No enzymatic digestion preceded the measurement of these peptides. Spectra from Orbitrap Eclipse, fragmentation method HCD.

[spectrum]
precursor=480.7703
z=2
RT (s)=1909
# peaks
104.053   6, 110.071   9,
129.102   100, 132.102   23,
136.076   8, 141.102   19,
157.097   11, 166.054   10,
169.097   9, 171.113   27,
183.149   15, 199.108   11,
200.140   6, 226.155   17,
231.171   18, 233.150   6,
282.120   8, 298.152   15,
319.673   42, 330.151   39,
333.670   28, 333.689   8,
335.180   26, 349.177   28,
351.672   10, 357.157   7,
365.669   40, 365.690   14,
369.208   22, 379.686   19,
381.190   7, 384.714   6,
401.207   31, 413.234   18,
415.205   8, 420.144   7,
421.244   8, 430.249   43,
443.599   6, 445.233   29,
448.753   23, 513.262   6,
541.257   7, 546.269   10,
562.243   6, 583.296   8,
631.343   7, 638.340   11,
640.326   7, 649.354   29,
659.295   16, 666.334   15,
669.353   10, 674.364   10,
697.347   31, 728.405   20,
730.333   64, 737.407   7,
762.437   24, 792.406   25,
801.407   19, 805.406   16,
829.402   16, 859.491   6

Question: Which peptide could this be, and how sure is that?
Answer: TPLSKSNTL, probability 99%

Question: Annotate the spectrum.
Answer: y1 (132.10), y2 (233.15), y6 (649.35), y7 (762.44), y8 (859.49), y8++ (430.25), b2 (199.11), y6-H2O (631.34), y8-H2O++ (421.24), a2 (171.11)
Probably mixed in: APSRNGM(ox)VL/2 at m/z 480.75, with b2 (169.10), y2 (231.17), b6 (583.30), b7 (730.33), y7 (792.41), b8 (829.40)